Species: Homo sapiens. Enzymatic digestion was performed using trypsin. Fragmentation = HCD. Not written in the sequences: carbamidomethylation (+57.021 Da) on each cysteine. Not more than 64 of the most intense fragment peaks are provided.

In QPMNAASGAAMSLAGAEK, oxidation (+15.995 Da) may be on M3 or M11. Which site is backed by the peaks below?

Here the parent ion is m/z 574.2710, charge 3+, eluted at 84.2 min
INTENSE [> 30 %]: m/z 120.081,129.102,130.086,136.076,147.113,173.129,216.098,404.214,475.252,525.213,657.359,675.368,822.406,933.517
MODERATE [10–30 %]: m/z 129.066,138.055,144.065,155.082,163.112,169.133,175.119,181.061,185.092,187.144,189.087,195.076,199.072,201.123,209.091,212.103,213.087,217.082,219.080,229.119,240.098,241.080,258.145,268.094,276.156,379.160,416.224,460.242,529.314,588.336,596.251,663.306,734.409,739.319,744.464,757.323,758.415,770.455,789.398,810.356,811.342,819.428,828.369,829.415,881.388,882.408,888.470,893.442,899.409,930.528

The modification sits at M11, so the peptide is QPMNAASGAAM(ox)SLAGAEK. Judged by b8 at 757.323, y8 at 822.406 and b9 at 828.369, the fit is to M11 and not to M3.

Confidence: 99%
Peak assignments: int GA = 129.066; y1-H2O = 129.102; y1-NH3 = 130.086; y1 = 147.113; int SL-CO = 173.129; int SL = 201.123; b2-NH3 = 209.091; int ASG = 216.098; int AM(ox) = 219.080; y2-H2O = 258.145; y2 = 276.156; y4 = 404.214; y5 = 475.252; b5-NH3 = 525.213; y6 = 588.336; b6-NH3 = 596.251; y7-H2O = 657.359; y7 = 675.368; b8-H2O = 739.319; b8 = 757.323; b9-H2O = 810.356; b9-NH3 = 811.342; y8 = 822.406; b9 = 828.369; b10-H2O = 881.388; y9 = 893.442; b10 = 899.409